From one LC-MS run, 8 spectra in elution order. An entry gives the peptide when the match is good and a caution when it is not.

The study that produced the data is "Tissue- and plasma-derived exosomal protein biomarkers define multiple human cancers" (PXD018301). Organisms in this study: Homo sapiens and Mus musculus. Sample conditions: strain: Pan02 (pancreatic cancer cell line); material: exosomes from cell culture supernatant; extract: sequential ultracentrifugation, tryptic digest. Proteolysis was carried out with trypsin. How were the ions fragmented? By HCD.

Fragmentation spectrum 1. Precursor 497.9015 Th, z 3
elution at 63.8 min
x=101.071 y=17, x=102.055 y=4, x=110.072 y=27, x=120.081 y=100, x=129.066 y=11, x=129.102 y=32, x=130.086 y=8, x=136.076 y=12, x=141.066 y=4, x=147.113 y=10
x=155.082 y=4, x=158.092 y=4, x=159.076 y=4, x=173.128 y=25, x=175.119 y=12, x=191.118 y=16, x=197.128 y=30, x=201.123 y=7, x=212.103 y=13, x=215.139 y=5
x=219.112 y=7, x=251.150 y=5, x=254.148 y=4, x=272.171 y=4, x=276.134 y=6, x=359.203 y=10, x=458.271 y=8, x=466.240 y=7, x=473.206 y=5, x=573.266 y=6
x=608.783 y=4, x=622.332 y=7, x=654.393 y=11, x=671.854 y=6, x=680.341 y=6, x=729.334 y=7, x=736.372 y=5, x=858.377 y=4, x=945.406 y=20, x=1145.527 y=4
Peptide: GAFASLSELH[Carbamidomethyl]C[Carbamidomethyl]DK
Confidence: 50%
Not ruled out: GAFASLSELHC[Carbamidomethyl]D[Carbamidomethyl]K, probability 20%
Neutral mass: 1490.683 Da
Fragment ions (first sequence):
x=101.071 y=17 a2, x=102.055 y=4 E immonium, x=110.072 y=27 H immonium, x=120.081 y=100 F immonium, x=129.066 y=11 b2, x=129.102 y=32 y1-H2O, x=130.086 y=8 y1-NH3, x=136.076 y=12 unassigned, x=141.066 y=4 int(AS-H2O), x=147.113 y=10 y1
x=155.082 y=4 unassigned, x=158.092 y=4 unassigned, x=159.076 y=4 int(AS), x=173.128 y=25 int(SL-CO), x=175.119 y=12 unassigned, x=191.118 y=16 int(AF-CO), x=197.128 y=30 unassigned, x=201.123 y=7 int(SL), x=212.103 y=13 unassigned, x=215.139 y=5 unassigned
x=219.112 y=7 int(AF), x=251.150 y=5 unassigned, x=254.148 y=4 unassigned, x=272.171 y=4 unassigned, x=276.134 y=6 b3, x=359.203 y=10 unassigned, x=458.271 y=8 unassigned, x=466.240 y=7 unassigned, x=473.206 y=5 y7 2+, x=573.266 y=6 y9 2+
x=608.783 y=4 y10 2+, x=622.332 y=7 unassigned, x=654.393 y=11 unassigned, x=671.854 y=6 unassigned, x=680.341 y=6 unassigned, x=729.334 y=7 y5, x=736.372 y=5 unassigned, x=858.377 y=4 y6, x=945.406 y=20 y7, x=1145.527 y=4 y9

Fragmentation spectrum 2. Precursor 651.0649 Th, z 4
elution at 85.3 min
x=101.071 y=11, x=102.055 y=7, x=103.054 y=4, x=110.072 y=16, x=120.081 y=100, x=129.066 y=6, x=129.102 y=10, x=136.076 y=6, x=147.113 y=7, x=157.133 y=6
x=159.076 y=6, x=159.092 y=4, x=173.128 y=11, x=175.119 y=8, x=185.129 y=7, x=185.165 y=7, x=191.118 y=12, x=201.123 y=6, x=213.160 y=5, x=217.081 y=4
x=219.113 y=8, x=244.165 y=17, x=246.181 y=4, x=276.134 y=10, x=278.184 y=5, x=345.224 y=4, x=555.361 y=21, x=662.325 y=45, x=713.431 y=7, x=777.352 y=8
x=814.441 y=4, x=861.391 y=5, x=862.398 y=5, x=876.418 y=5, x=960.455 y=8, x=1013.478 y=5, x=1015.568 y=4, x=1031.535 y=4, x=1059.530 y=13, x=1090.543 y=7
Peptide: GTFANLSELHC[Carbamidomethyl]DKLHVDPENFR as its M+2 isotope
Confidence: 65%
Not ruled out: GTFASLSELHC[Carbamidomethyl]DRLHVDPENFR as its M+1 isotope, probability 20%
Neutral mass: 2600.230 Da (M+2 peak)
Fragment ions (first sequence):
x=101.071 y=11 unassigned, x=102.055 y=7 E immonium, x=103.054 y=4 unassigned, x=110.072 y=16 H immonium, x=120.081 y=100 F immonium, x=129.066 y=6 unassigned, x=129.102 y=10 unassigned, x=136.076 y=6 unassigned, x=147.113 y=7 unassigned, x=157.133 y=6 unassigned
x=159.076 y=6 b2, x=159.092 y=4 unassigned, x=173.128 y=11 int(LS-CO), x=175.119 y=8 y1, x=185.129 y=7 unassigned, x=185.165 y=7 unassigned, x=191.118 y=12 int(FA-CO), x=201.123 y=6 int(LS), x=213.160 y=5 unassigned, x=217.081 y=4 int(SE)
x=219.113 y=8 int(FA), x=244.165 y=17 unassigned, x=246.181 y=4 unassigned, x=276.134 y=10 unassigned, x=278.184 y=5 unassigned, x=345.224 y=4 unassigned, x=555.361 y=21 unassigned, x=662.325 y=45 y5, x=713.431 y=7 unassigned, x=777.352 y=8 y6
x=814.441 y=4 unassigned, x=861.391 y=5 unassigned, x=862.398 y=5 unassigned, x=876.418 y=5 y7, x=960.455 y=8 b17-H2O 2+, x=1013.478 y=5 y8, x=1015.568 y=4 unassigned, x=1031.535 y=4 unassigned, x=1059.530 y=13 unassigned, x=1090.543 y=7 unassigned

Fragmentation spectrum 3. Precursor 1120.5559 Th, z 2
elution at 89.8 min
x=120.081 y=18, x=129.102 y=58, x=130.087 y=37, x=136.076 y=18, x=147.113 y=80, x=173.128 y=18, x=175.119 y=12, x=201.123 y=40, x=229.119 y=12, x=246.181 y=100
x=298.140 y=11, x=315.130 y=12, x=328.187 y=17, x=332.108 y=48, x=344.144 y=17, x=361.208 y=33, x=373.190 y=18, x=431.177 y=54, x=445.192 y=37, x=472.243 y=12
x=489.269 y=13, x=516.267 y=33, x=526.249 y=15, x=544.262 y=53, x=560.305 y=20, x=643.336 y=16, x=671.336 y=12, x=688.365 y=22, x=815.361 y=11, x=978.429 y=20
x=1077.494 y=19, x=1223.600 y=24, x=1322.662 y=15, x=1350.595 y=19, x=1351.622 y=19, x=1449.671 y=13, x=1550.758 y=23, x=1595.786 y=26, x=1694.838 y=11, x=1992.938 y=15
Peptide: VTDDLVC[Carbamidomethyl]LVYRTDQAQDVK as its M+2 isotope
Confidence: 99%
Not ruled out: none found
Molecular formula: C95H156N26O34S | Cleavages seen: 12 of 18 | Taxon: Mus musculus | Neutral mass: 2239.097 Da (M+2 peak)
Fragment ions:
x=120.081 y=18 unassigned, x=129.102 y=58 y1-H2O, x=130.087 y=37 y1-NH3, x=136.076 y=18 Y immonium, x=147.113 y=80 y1, x=173.128 y=18 a2, x=175.119 y=12 unassigned, x=201.123 y=40 b2, x=229.119 y=12 int(DL), x=246.181 y=100 y2
x=298.140 y=11 b3-H2O, x=315.130 y=12 int(DQA), x=328.187 y=17 int(DLV), x=332.108 y=48 int(TDD), x=344.144 y=17 int(DDL), x=361.208 y=33 y3, x=373.190 y=18 int(LVC[Carbamidomethyl]), x=431.177 y=54 b4, x=445.192 y=37 int(TDDL), x=472.243 y=12 y4-NH3
x=489.269 y=13 y4, x=516.267 y=33 a5, x=526.249 y=15 b5-H2O, x=544.262 y=53 b5, x=560.305 y=20 y5, x=643.336 y=16 b6, x=671.336 y=12 y6-NH3, x=688.365 y=22 y6, x=815.361 y=11 unassigned, x=978.429 y=20 unassigned
x=1077.494 y=19 unassigned, x=1223.600 y=24 y10, x=1322.662 y=15 y11, x=1350.595 y=19 unassigned, x=1351.622 y=19 unassigned, x=1449.671 y=13 unassigned, x=1550.758 y=23 b13, x=1595.786 y=26 y13, x=1694.838 y=11 y14, x=1992.938 y=15 b17

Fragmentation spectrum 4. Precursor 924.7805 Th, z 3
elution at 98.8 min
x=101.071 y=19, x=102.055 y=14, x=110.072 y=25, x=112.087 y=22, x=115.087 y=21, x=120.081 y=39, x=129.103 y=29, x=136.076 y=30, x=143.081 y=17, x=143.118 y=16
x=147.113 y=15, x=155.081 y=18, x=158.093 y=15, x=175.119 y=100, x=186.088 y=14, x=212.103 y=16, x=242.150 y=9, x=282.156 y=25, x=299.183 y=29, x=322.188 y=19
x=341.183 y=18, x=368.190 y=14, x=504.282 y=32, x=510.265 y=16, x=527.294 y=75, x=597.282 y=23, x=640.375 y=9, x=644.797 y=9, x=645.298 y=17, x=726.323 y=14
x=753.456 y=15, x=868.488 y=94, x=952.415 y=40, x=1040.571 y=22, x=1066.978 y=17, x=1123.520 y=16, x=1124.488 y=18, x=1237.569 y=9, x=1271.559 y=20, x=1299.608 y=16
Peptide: AARLDILDTAGQEEFGAMREQYMR as its M+1 isotope
Confidence: 85%
Not ruled out: none found
Molecular formula: C117H187N35O39S2 | Cleavages seen: 11 of 23 | Taxon: Homo sapiens | Neutral mass: 2771.320 Da (M+1 peak)
Fragment ions:
x=101.071 y=19 Q immonium, x=102.055 y=14 E immonium, x=110.072 y=25 unassigned, x=112.087 y=22 R-NH3 immonium, x=115.087 y=21 a2, x=120.081 y=39 F immonium, x=129.103 y=29 unassigned, x=136.076 y=30 Y immonium, x=143.081 y=17 b2, x=143.118 y=16 unassigned
x=147.113 y=15 unassigned, x=155.081 y=18 unassigned, x=158.093 y=15 y1-NH3, x=175.119 y=100 y1, x=186.088 y=14 int(GQ), x=212.103 y=16 unassigned, x=242.150 y=9 unassigned, x=282.156 y=25 b3-NH3, x=299.183 y=29 b3, x=322.188 y=19 unassigned
x=341.183 y=18 unassigned, x=368.190 y=14 unassigned, x=504.282 y=32 unassigned, x=510.265 y=16 b5-NH3, x=527.294 y=75 b5, x=597.282 y=23 y4, x=640.375 y=9 b6, x=644.797 y=9 y10 2+, x=645.298 y=17 y10 2+ isotope, x=726.323 y=14 y5
x=753.456 y=15 b7, x=868.488 y=94 b8, x=952.415 y=40 y16 2+, x=1040.571 y=22 b10, x=1066.978 y=17 unassigned, x=1123.520 y=16 y9-H2O, x=1124.488 y=18 y9-NH3, x=1237.569 y=9 unassigned, x=1271.559 y=20 y10-NH3, x=1299.608 y=16 unassigned

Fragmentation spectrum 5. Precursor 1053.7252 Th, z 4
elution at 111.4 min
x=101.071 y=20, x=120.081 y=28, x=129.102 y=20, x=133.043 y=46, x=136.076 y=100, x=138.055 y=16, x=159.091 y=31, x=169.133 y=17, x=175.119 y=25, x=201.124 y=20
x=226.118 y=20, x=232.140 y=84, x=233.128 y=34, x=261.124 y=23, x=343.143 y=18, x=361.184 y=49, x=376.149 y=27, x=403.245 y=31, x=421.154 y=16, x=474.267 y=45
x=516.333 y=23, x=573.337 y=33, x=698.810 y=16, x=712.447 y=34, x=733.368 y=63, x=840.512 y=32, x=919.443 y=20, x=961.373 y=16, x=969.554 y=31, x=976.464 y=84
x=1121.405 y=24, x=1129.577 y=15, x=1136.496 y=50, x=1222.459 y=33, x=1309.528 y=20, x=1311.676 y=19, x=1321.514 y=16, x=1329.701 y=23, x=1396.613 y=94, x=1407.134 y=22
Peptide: VFRLPVQEC[Carbamidomethyl]LSYVTC[Carbamidomethyl]AQC[Carbamidomethyl]RDSQDPYC[Carbamidomethyl]GWC[Carbamidomethyl]VIEGR as its M+3 isotope
Confidence: 98%
Not ruled out: none found
Molecular formula: C179H274N52O56S5 | Cleavages seen: 18 of 33 | Neutral mass: 4210.872 Da (M+3 peak)
Fragment ions:
x=101.071 y=20 Q immonium, x=120.081 y=28 F immonium, x=129.102 y=20 unassigned, x=133.043 y=46 C(cam) immonium, x=136.076 y=100 Y immonium, x=138.055 y=16 unassigned, x=159.091 y=31 W immonium, x=169.133 y=17 unassigned, x=175.119 y=25 y1, x=201.124 y=20 int(LS)
x=226.118 y=20 unassigned, x=232.140 y=84 y2, x=233.128 y=34 int(PY-CO), x=261.124 y=23 int(PY), x=343.143 y=18 unassigned, x=361.184 y=49 y3, x=376.149 y=27 int(DPY), x=403.245 y=31 b3, x=421.154 y=16 int(PYC[Carbamidomethyl]), x=474.267 y=45 y4
x=516.333 y=23 b4, x=573.337 y=33 y5, x=698.810 y=16 y11 2+, x=712.447 y=34 b6, x=733.368 y=63 y6, x=840.512 y=32 b7, x=919.443 y=20 y7, x=961.373 y=16 unassigned, x=969.554 y=31 b8, x=976.464 y=84 y8
x=1121.405 y=24 unassigned, x=1129.577 y=15 b9, x=1136.496 y=50 y9, x=1222.459 y=33 unassigned, x=1309.528 y=20 y21 2+, x=1311.676 y=19 b11-H2O, x=1321.514 y=16 unassigned, x=1329.701 y=23 b11, x=1396.613 y=94 y11, x=1407.134 y=22 b23 2+

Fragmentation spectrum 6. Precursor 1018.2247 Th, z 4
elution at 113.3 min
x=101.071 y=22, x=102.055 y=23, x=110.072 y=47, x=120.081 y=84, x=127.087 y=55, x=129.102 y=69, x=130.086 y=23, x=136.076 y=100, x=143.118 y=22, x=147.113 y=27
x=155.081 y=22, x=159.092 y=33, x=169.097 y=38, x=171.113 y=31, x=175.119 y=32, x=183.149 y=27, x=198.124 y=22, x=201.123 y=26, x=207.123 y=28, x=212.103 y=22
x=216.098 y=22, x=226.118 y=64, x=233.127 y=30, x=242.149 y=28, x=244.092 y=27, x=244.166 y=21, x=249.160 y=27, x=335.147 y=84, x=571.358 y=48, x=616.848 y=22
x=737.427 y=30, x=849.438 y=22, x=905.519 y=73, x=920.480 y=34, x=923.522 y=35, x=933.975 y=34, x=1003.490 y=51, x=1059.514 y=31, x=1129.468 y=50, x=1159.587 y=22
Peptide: YGRRPYGVGLLIAGYDDMGPHIFQTC[Carbamidomethyl]PSANYFDC[Carbamidomethyl]R as its M+3 isotope
Confidence: 55%
Not ruled out: none found
Neutral mass: 4068.870 Da (M+3 peak)
Fragment ions:
x=101.071 y=22 Q immonium, x=102.055 y=23 unassigned, x=110.072 y=47 H immonium, x=120.081 y=84 F immonium, x=127.087 y=55 unassigned, x=129.102 y=69 unassigned, x=130.086 y=23 unassigned, x=136.076 y=100 Y immonium, x=143.118 y=22 unassigned, x=147.113 y=27 unassigned
x=155.081 y=22 unassigned, x=159.092 y=33 unassigned, x=169.097 y=38 unassigned, x=171.113 y=31 unassigned, x=175.119 y=32 y1, x=183.149 y=27 unassigned, x=198.124 y=22 unassigned, x=201.123 y=26 unassigned, x=207.123 y=28 unassigned, x=212.103 y=22 unassigned
x=216.098 y=22 unassigned, x=226.118 y=64 unassigned, x=233.127 y=30 unassigned, x=242.149 y=28 int(IAG), x=244.092 y=27 unassigned, x=244.166 y=21 unassigned, x=249.160 y=27 unassigned, x=335.147 y=84 y2, x=571.358 y=48 unassigned, x=616.848 y=22 b11 2+
x=737.427 y=30 b14 2+, x=849.438 y=22 unassigned, x=905.519 y=73 unassigned, x=920.480 y=34 unassigned, x=923.522 y=35 unassigned, x=933.975 y=34 b17 2+, x=1003.490 y=51 unassigned, x=1059.514 y=31 unassigned, x=1129.468 y=50 y9, x=1159.587 y=22 unassigned

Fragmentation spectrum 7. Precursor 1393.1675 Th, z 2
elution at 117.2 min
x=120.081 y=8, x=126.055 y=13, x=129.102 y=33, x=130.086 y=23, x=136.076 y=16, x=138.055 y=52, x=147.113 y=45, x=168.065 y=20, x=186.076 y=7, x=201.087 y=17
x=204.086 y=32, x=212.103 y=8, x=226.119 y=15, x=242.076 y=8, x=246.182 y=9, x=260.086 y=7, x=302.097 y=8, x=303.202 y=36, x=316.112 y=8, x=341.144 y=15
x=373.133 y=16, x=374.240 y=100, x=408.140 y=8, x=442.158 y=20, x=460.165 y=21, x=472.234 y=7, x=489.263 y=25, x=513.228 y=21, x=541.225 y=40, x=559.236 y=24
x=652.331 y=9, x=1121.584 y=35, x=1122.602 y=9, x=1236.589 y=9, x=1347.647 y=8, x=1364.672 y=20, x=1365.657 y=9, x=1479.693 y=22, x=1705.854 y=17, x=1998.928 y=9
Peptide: AEDGSVIDYELIDQDARELYDAGVK as its M+1 isotope
Confidence: 99%
Not ruled out: none found
Molecular formula: C120H186N30O46 | Cleavages seen: 15 of 24 | Taxon: Mus musculus | Neutral mass: 2784.320 Da (M+1 peak)
Fragment ions:
x=120.081 y=8 unassigned, x=126.055 y=13 unassigned, x=129.102 y=33 y1-H2O, x=130.086 y=23 y1-NH3, x=136.076 y=16 Y immonium, x=138.055 y=52 unassigned, x=147.113 y=45 y1, x=168.065 y=20 unassigned, x=186.076 y=7 unassigned, x=201.087 y=17 b2
x=204.086 y=32 unassigned, x=212.103 y=8 unassigned, x=226.119 y=15 unassigned, x=242.076 y=8 int(DGS-H2O), x=246.182 y=9 y2, x=260.086 y=7 int(DGS), x=302.097 y=8 int(EDG), x=303.202 y=36 y3, x=316.112 y=8 b3, x=341.144 y=15 unassigned
x=373.133 y=16 b4, x=374.240 y=100 y4, x=408.140 y=8 int(DYE), x=442.158 y=20 b5-H2O, x=460.165 y=21 b5, x=472.234 y=7 y5-NH3, x=489.263 y=25 y5, x=513.228 y=21 unassigned, x=541.225 y=40 b6-H2O, x=559.236 y=24 b6
x=652.331 y=9 y6, x=1121.584 y=35 y10, x=1122.602 y=9 unassigned, x=1236.589 y=9 unassigned, x=1347.647 y=8 y12-NH3, x=1364.672 y=20 y12, x=1365.657 y=9 unassigned, x=1479.693 y=22 y13, x=1705.854 y=17 y15, x=1998.928 y=9 unassigned

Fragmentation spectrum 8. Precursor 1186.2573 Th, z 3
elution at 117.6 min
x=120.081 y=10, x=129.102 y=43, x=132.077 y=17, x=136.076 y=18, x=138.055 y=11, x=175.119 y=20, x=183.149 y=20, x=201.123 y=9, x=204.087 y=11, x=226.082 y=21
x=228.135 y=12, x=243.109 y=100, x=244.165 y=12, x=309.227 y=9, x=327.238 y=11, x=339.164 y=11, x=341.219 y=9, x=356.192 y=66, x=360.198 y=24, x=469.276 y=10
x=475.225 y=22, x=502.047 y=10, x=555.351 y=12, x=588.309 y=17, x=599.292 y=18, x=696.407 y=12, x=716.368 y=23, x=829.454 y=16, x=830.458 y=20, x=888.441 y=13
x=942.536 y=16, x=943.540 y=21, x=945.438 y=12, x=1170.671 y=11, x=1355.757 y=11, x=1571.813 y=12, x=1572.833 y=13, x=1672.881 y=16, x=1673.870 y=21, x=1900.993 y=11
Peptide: KVVLDGEEVQIDILDTAGQEDYAAIRDNYFR as its M+1 isotope
Confidence: 60%
Not ruled out: none found
Neutral mass: 3555.750 Da (M+1 peak)
Fragment ions:
x=120.081 y=10 F immonium, x=129.102 y=43 unassigned, x=132.077 y=17 unassigned, x=136.076 y=18 Y immonium, x=138.055 y=11 unassigned, x=175.119 y=20 y1, x=183.149 y=20 unassigned, x=201.123 y=9 unassigned, x=204.087 y=11 unassigned, x=226.082 y=21 unassigned
x=228.135 y=12 unassigned, x=243.109 y=100 unassigned, x=244.165 y=12 unassigned, x=309.227 y=9 b3-H2O, x=327.238 y=11 b3, x=339.164 y=11 unassigned, x=341.219 y=9 unassigned, x=356.192 y=66 unassigned, x=360.198 y=24 unassigned, x=469.276 y=10 unassigned
x=475.225 y=22 unassigned, x=502.047 y=10 unassigned, x=555.351 y=12 b5, x=588.309 y=17 unassigned, x=599.292 y=18 y4, x=696.407 y=12 unassigned, x=716.368 y=23 unassigned, x=829.454 y=16 unassigned, x=830.458 y=20 unassigned, x=888.441 y=13 unassigned
x=942.536 y=16 unassigned, x=943.540 y=21 unassigned, x=945.438 y=12 y16 2+, x=1170.671 y=11 unassigned, x=1355.757 y=11 unassigned, x=1571.813 y=12 unassigned, x=1572.833 y=13 unassigned, x=1672.881 y=16 unassigned, x=1673.870 y=21 unassigned, x=1900.993 y=11 unassigned